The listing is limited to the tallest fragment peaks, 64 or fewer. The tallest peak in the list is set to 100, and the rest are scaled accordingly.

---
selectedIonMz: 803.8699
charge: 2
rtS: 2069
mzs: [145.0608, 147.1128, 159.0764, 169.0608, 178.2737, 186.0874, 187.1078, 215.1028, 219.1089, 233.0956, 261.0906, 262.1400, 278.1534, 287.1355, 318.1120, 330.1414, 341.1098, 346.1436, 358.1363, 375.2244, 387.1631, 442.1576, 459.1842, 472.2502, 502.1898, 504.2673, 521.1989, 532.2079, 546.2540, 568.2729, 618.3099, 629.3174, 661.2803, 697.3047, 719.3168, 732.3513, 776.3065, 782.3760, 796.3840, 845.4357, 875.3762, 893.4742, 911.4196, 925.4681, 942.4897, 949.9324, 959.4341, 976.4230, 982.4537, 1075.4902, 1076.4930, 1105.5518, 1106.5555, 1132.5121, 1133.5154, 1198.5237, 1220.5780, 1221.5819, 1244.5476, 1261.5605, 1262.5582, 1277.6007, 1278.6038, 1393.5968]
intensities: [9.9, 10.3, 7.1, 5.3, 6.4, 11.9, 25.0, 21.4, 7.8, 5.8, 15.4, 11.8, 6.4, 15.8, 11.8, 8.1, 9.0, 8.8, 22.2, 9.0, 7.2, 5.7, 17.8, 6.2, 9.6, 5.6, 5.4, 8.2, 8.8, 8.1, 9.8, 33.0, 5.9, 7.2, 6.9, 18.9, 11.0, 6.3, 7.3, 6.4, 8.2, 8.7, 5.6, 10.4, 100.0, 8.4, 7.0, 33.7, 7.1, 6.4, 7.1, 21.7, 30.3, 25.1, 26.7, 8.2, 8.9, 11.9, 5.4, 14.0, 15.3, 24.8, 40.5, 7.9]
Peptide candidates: {"(carb)-TGQGDYPLNNELDK": 0.85, "something else": 0.15}
Explained intensity: 36%; Protein match: E3 UFM1-protein ligase 1 (UFL1, O94874); Protein positions: 746-759; Taxon: Homo sapiens; Observed mass: 1605.725 Da
Ions assigned:
942.49,y8+
1277.60,y11+
358.14,int. NNE
1105.55,y9+
732.35,y6+
1221.58,y10+ isotope
262.14,y2+
925.47,y8-NH3+
147.11,y1+
145.06,b1+
618.31,y5+
502.19,b5+
375.22,y3+
1220.58,y10+
568.27,int. PLNNE
330.14,b3+
387.16,b4+
845.44,y7+
504.27,y4+

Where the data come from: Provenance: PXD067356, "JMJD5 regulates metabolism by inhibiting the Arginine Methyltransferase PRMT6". Species in the dataset: Homo sapiens and Mus musculus. The sample: genotype: JMJD5 wild type. Proteins were subjected to digestion with trypsin. Measured on Orbitrap Fusion Lumos (HCD).